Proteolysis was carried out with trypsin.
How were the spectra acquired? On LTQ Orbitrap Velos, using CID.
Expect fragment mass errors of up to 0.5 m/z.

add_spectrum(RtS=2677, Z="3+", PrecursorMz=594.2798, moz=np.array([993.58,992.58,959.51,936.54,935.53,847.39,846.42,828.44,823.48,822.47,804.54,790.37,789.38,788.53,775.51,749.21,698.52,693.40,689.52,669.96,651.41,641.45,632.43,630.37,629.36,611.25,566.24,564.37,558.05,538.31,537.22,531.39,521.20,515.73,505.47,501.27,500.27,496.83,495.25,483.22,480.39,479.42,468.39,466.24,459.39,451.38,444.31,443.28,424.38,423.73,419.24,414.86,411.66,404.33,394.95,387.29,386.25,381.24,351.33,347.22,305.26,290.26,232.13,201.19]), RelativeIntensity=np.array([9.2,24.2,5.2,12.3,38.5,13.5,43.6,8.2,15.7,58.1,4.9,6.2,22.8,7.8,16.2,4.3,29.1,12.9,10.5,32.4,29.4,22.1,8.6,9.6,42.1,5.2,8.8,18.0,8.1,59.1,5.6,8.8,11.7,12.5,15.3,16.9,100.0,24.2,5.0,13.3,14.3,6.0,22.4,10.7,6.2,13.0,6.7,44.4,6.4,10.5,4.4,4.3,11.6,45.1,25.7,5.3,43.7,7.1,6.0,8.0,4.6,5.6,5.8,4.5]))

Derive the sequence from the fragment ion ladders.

A precursor at m/z 594.2798 with charge 3+ means a neutral mass of 1779.818 Da.

The y ladder begins at 19.018 (water plus a proton) and is read from the C-terminus:
y2 232.13: +213.11 = a mass that would fit G + R, or N + V
y4 386.25: +154.12 = a mass that would fit G + P
y5 443.28: +57.03 = G
y6 500.27: +56.99 = G
y7 629.36: +129.09 = E
y8 789.38: +160.02 = C(+57.02)
y9 846.42: +57.04 = G
y10 959.51: +113.09 = L/I
Delta mass, final y ion to intact peptide (MH+): 821.31 = an open gap

b series | from N-terminus | start H+ (1.007):
b1 404.33: +403.32 = V with the terminal +304.21
b2 564.37: +160.04 = C(+57.02)
b3 693.40: +129.03 = E
b4 822.47: +129.07 = E
b5 935.53: +113.06 = L/I
b6 992.58: +57.05 = G

Together the steps give (+304.21)-VC(+57.02)EELGC(+57.02)EGG(154.12 Da)(213.11 Da), with each open stretch written as its mass. Mass does not tell L from I, so L stands for either.

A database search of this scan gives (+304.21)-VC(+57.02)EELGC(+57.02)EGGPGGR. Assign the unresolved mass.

PG accounts for the 154.12 gap (calc. 154.074).
GR accounts for the 213.11 gap (calc. 213.123).
Peptide mass: 1779.819 Da (calculated).

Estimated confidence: high, 99%
What each peak is:
- 232.13: y2
- 386.25: y4
- 443.28: y5
- 500.27: y6
- 629.36: y7
- 789.38: y8
- 846.42: y9
- 423.73: y9++
- 959.51: y10
- 480.39: y10++
- 404.33: b1
- 564.37: b2
- 693.40: b3
- 822.47: b4
- 935.53: b5
- 992.58: b6
- 641.45: b8++
- 669.96: b9++
- 698.52: b10++
- 775.51: b12++
- 828.44: y9-H2O
- 414.86: y9-H2O++
- 632.43: b8-H2O++
- 689.52: y13++ or b10-H2O++
- 387.29: y4 M+1
- 444.31: y5 M+1
- 501.27: y6 M+1
- 630.37: y7 M+1
- 790.37: y8 M+1
- 823.48: b4 M+1
- 847.39: y9 M+1
- 936.54: b5 M+1
- 993.58: b6 M+1